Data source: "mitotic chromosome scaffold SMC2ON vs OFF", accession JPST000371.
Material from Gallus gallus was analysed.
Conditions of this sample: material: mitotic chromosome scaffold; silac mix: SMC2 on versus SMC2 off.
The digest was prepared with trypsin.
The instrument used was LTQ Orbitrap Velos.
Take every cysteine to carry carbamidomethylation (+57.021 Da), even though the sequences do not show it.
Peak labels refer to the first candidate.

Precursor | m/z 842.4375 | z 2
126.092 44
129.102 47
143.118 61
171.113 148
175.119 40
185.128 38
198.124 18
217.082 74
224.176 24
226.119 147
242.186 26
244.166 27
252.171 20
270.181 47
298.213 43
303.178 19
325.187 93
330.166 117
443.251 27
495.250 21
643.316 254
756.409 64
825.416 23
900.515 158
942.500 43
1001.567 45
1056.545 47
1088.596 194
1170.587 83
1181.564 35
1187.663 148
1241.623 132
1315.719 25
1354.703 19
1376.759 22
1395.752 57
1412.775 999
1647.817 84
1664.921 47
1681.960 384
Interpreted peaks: y6 at 643.316; y12 at 1241.623; b3 at 330.166; int. LPGG at 325.187; y11 at 1170.587; b2 at 217.082; y10 at 1056.545; int. LIA at 298.213; y9 at 942.500; y1 at 175.119; b4 at 443.251; y8-18 at 825.416; y13 at 1354.703; y2 at 303.178
Potential peptides: {"SELIANNVSLPGGEQR": "99%"}
Elemental formula: C70H118N22O26; Calculated monoisotopic mass: 1682.8588 Da; Precursor error: +1.0 ppm; Share of listed intensity explained: 26%; Backbone bonds with an ion: 9 of 15; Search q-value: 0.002; Residues the ladder does not order: S1-E2, V8-L10, P11-E14